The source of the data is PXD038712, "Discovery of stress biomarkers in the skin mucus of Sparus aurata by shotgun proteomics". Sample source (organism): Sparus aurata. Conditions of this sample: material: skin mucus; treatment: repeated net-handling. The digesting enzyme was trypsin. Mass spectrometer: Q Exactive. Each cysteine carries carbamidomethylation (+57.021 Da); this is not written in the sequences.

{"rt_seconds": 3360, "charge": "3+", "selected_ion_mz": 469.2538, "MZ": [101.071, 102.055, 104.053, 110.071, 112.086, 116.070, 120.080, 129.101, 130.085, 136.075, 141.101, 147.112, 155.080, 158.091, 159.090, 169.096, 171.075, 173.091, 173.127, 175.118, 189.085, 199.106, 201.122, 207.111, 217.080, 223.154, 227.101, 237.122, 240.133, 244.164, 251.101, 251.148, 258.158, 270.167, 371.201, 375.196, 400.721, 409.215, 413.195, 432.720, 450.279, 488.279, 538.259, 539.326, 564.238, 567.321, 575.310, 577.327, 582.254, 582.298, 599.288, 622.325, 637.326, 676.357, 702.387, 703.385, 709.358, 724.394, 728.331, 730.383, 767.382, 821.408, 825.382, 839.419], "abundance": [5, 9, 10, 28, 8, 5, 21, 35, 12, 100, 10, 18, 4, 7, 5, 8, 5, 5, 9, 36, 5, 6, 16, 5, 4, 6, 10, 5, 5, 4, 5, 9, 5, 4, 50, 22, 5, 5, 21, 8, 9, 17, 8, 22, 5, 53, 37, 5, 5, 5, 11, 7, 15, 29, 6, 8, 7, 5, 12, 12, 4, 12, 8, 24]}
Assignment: RVDPVYTSLAER 0.99
Mods: none
Molecular formula: C61H100N18O20
Mass error: +2.4 ppm
Matched intensity: 58%
Taxon: Sparus aurata
Stretches of unproven order: R1-D3, P4-V5, A10-E11
Annotated peaks: immonium E at 102.055, immonium R-NH3 at 112.086, b(2)-NH3²⁺ at 120.080, immonium Y at 136.075, y(1)-NH3 at 158.091, TS-H2O internal at 171.075, SL-CO internal at 173.127, y(1) at 175.118, TS internal at 189.085, SL internal at 201.122, b(3) at 371.201, y(3) at 375.196, y(4) at 488.279, a(5) at 539.326, b(5) at 567.321, y(5) at 575.310, y(6) at 676.357, a(6) at 702.387, b(6) at 730.383, y(7)-H2O at 821.408, y(7) at 839.419